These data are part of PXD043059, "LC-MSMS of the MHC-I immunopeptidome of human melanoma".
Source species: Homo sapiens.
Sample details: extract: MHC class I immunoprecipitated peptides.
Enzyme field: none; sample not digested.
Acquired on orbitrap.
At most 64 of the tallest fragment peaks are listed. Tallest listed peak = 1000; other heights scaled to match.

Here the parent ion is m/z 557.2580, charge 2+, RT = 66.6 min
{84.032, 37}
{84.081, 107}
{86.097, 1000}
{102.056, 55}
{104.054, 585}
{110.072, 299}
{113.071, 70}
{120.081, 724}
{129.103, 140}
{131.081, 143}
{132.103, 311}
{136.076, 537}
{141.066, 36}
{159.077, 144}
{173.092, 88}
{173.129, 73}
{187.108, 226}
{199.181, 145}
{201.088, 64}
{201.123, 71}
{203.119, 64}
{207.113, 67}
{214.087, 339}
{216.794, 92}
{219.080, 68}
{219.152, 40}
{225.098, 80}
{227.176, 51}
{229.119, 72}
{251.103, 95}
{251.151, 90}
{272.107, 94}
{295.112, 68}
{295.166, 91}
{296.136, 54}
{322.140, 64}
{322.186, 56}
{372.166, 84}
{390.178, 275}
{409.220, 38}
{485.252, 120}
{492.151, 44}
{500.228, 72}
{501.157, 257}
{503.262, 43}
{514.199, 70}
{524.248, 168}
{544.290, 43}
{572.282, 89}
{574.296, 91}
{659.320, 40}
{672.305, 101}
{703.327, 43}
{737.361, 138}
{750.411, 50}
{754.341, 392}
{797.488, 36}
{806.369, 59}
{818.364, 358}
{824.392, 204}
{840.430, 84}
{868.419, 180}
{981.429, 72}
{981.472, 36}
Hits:
1. GTMSYALHSF | 0.99
Modifications: none | Elemental formula: C50H72N12O15S | Precursor mass error: +4.8 ppm | Cleavages seen: 6 of 9 | Source protein: Calcineurin-binding protein cabin-1 (CABIN1, Q9Y6J0) | Residues: 1147-1156 | Taxon: Homo sapiens | Neutral mass: 1112.501 Da
Interpreted peaks:
86.097,imm(L/I)
104.054,imm(M)
110.072,imm(H)
120.081,imm(F)
131.081,a2
136.076,imm(Y)
141.066,b2-H2O
159.077,b2
219.080,internal-MS
225.098,internal-HS
251.103,internal-SY
251.151,internal-LH
272.107,b3-H2O
322.140,internal-SYA
322.186,internal-ALH
372.166,y3-H2O
390.178,y3
409.220,internal-ALHS
485.252,y4-H2O
503.262,y4
574.296,y5
737.361,y6
824.392,y7